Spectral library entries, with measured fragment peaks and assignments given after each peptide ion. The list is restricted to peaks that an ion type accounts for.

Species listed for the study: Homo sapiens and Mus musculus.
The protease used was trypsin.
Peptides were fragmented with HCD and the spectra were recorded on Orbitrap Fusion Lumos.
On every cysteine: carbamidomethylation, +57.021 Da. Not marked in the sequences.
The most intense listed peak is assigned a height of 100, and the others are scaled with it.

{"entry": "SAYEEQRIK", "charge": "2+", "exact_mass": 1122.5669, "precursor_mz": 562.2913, "peak_list": [
  {"MZ": 147.113, "relInt": 10, "assignment": "y1"},
  {"MZ": 159.076, "relInt": 18, "assignment": "b2"},
  {"MZ": 207.113, "relInt": 4, "assignment": "AY-CO internal"},
  {"MZ": 235.108, "relInt": 4, "assignment": "AY internal"},
  {"MZ": 260.197, "relInt": 5, "assignment": "y2"},
  {"MZ": 265.118, "relInt": 10, "assignment": "YE-CO internal"},
  {"MZ": 293.114, "relInt": 15, "assignment": "YE internal"},
  {"MZ": 322.140, "relInt": 12, "assignment": "b3"},
  {"MZ": 401.725, "relInt": 7, "assignment": "y6++"},
  {"MZ": 416.298, "relInt": 9, "assignment": "y3"},
  {"MZ": 422.157, "relInt": 3, "assignment": "YEE internal"},
  {"MZ": 432.696, "relInt": 6, "assignment": "b7++"},
  {"MZ": 451.183, "relInt": 6, "assignment": "b4"},
  {"MZ": 474.251, "relInt": 4, "assignment": "y7-H2O++"},
  {"MZ": 474.744, "relInt": 5, "assignment": "y7-NH3++"},
  {"MZ": 483.257, "relInt": 100, "assignment": "y7++"},
  {"MZ": 518.775, "relInt": 25, "assignment": "y8++"},
  {"MZ": 544.357, "relInt": 25, "assignment": "y4"},
  {"MZ": 553.287, "relInt": 9, "assignment": "p-H2O++"},
  {"MZ": 655.389, "relInt": 7, "assignment": "y5-H2O"},
  {"MZ": 656.372, "relInt": 4, "assignment": "y5-NH3"},
  {"MZ": 673.399, "relInt": 57, "assignment": "y5"},
  {"MZ": 784.431, "relInt": 12, "assignment": "y6-H2O"},
  {"MZ": 785.417, "relInt": 7, "assignment": "y6-NH3"},
  {"MZ": 802.442, "relInt": 87, "assignment": "y6"},
  {"MZ": 864.384, "relInt": 14, "assignment": "b7"},
  {"MZ": 947.494, "relInt": 5, "assignment": "y7-H2O"},
  {"MZ": 948.480, "relInt": 6, "assignment": "y7-NH3"},
  {"MZ": 949.474, "relInt": 6, "assignment": "a8"},
  {"MZ": 965.505, "relInt": 68, "assignment": "y7"},
  {"MZ": 977.468, "relInt": 13, "assignment": "b8"}
]}
Match probability: 99%

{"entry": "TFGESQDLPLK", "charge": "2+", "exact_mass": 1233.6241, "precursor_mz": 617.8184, "peak_list": [
  {"MZ": 147.113, "relInt": 5, "assignment": "y1"},
  {"MZ": 177.102, "relInt": 2, "assignment": "FG-CO internal"},
  {"MZ": 187.071, "relInt": 2, "assignment": "GE internal"},
  {"MZ": 205.097, "relInt": 2, "assignment": "FG internal"},
  {"MZ": 221.128, "relInt": 81, "assignment": "a2"},
  {"MZ": 249.124, "relInt": 15, "assignment": "b2"},
  {"MZ": 260.197, "relInt": 2, "assignment": "y2"},
  {"MZ": 306.145, "relInt": 6, "assignment": "b3"},
  {"MZ": 331.125, "relInt": 2, "assignment": "SQD internal"},
  {"MZ": 334.140, "relInt": 2, "assignment": "FGE internal"},
  {"MZ": 339.239, "relInt": 2, "assignment": "y3-H2O"},
  {"MZ": 357.250, "relInt": 29, "assignment": "y3"},
  {"MZ": 407.192, "relInt": 1, "assignment": "a4"},
  {"MZ": 435.188, "relInt": 2, "assignment": "b4"},
  {"MZ": 470.334, "relInt": 8, "assignment": "y4"},
  {"MZ": 567.295, "relInt": 4, "assignment": "y10++"},
  {"MZ": 585.361, "relInt": 4, "assignment": "y5"},
  {"MZ": 608.814, "relInt": 2, "assignment": "p-H2O++"},
  {"MZ": 713.419, "relInt": 4, "assignment": "y6"},
  {"MZ": 800.451, "relInt": 22, "assignment": "y7"},
  {"MZ": 860.377, "relInt": 2, "assignment": "b8-H2O"},
  {"MZ": 929.493, "relInt": 8, "assignment": "y8"},
  {"MZ": 968.504, "relInt": 4, "assignment": "y9-H2O"},
  {"MZ": 986.514, "relInt": 100, "assignment": "y9"},
  {"MZ": 1133.582, "relInt": 3, "assignment": "y10"}
]}
Match probability: 99%

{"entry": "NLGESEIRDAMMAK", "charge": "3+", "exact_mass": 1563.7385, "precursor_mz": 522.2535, "peak_list": [
  {"MZ": 147.113, "relInt": 6, "assignment": "y1"},
  {"MZ": 200.139, "relInt": 41, "assignment": "a2"},
  {"MZ": 201.123, "relInt": 1, "assignment": "y2-NH3"},
  {"MZ": 218.150, "relInt": 7, "assignment": "y2"},
  {"MZ": 228.135, "relInt": 7, "assignment": "b2"},
  {"MZ": 349.191, "relInt": 3, "assignment": "y3"},
  {"MZ": 468.244, "relInt": 8, "assignment": "y8++"},
  {"MZ": 516.580, "relInt": 4, "assignment": "p-NH3+++"},
  {"MZ": 532.766, "relInt": 4, "assignment": "y9++"},
  {"MZ": 551.268, "relInt": 3, "assignment": "y5"},
  {"MZ": 576.282, "relInt": 14, "assignment": "y10++"},
  {"MZ": 631.797, "relInt": 3, "assignment": "y11-H2O++"},
  {"MZ": 640.803, "relInt": 7, "assignment": "y11++"},
  {"MZ": 660.309, "relInt": 3, "assignment": "y12-H2O++"},
  {"MZ": 666.295, "relInt": 1, "assignment": "y6"},
  {"MZ": 669.314, "relInt": 100, "assignment": "y12++"},
  {"MZ": 674.305, "relInt": 2, "assignment": "b12++"},
  {"MZ": 725.856, "relInt": 7, "assignment": "y13++"}
]}
Match probability: 99%

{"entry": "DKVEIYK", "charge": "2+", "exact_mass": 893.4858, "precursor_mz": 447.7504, "peak_list": [
  {"MZ": 147.113, "relInt": 58, "assignment": "y1"},
  {"MZ": 226.119, "relInt": 31, "assignment": "b2-H2O"},
  {"MZ": 229.119, "relInt": 13, "assignment": "VE internal"},
  {"MZ": 244.130, "relInt": 19, "assignment": "b2"},
  {"MZ": 292.166, "relInt": 7, "assignment": "y2-H2O"},
  {"MZ": 310.177, "relInt": 44, "assignment": "y2"},
  {"MZ": 325.188, "relInt": 10, "assignment": "b3-H2O"},
  {"MZ": 342.202, "relInt": 16, "assignment": "VEI internal"},
  {"MZ": 343.198, "relInt": 13, "assignment": "b3"},
  {"MZ": 381.724, "relInt": 16, "assignment": "y6-NH3++"},
  {"MZ": 390.237, "relInt": 31, "assignment": "y6++"},
  {"MZ": 423.261, "relInt": 19, "assignment": "y3"},
  {"MZ": 438.745, "relInt": 12, "assignment": "p-H2O++"},
  {"MZ": 439.237, "relInt": 14, "assignment": "p-NH3++"},
  {"MZ": 472.240, "relInt": 12, "assignment": "b4"},
  {"MZ": 534.293, "relInt": 8, "assignment": "y4-H2O"},
  {"MZ": 552.303, "relInt": 43, "assignment": "y4"},
  {"MZ": 585.324, "relInt": 12, "assignment": "b5"},
  {"MZ": 651.371, "relInt": 100, "assignment": "y5"}
]}
Match probability: 99%